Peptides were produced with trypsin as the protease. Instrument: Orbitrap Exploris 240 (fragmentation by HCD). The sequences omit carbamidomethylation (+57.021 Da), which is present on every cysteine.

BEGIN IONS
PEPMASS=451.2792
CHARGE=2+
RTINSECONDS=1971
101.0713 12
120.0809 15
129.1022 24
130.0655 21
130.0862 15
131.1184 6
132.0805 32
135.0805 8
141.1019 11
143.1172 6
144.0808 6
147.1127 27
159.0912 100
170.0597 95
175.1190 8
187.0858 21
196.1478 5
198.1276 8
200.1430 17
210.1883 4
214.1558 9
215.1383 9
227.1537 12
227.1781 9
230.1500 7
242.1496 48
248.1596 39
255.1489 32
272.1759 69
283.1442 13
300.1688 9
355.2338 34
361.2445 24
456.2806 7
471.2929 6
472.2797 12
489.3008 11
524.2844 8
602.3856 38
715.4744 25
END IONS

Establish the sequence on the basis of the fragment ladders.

Precursor m/z 451.2792 at 2+ works out to 900.544 Da neutral mass.

y ladder from the C-terminus, baseline water + proton = 19.018:
y1 147.1127: +128.0949 = K
y2 248.1596: +101.0469 = T
y3 361.2445: +113.0849 = L/I
y4 489.3008: +128.0563 = Q
y5 602.3856: +113.0848 = L/I
y6 715.4744: +113.0888 = L/I
The whole peptide (MH+) lies 186.08 above the last y ion, matching W

Peptide matched to the spectrum: WILQITK, computed mass 900.543 Da. The mass differences alone cannot distinguish L from I.

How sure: 0.99
Fragment ions: y1 (147.1127) | y2 (248.1596) | y3 (361.2445) | y4 (489.3008) | y5 (602.3856) | y6 (715.4744) | b2 (300.1688) | y1-18 (129.1022) | y1-17 (130.0862) | y2-18 (230.1500) | y4-18 (471.2929) | y4-17 (472.2797) | b4-17 (524.2844) | a2 (272.1759) | int(LQ-28) (214.1558) | int(IT) (215.1383) | int(LQ) (242.1496) | int(ILQ) (355.2338) | int(LQIT) (456.2806) | immonium Q (101.0713) | immonium W (159.0912)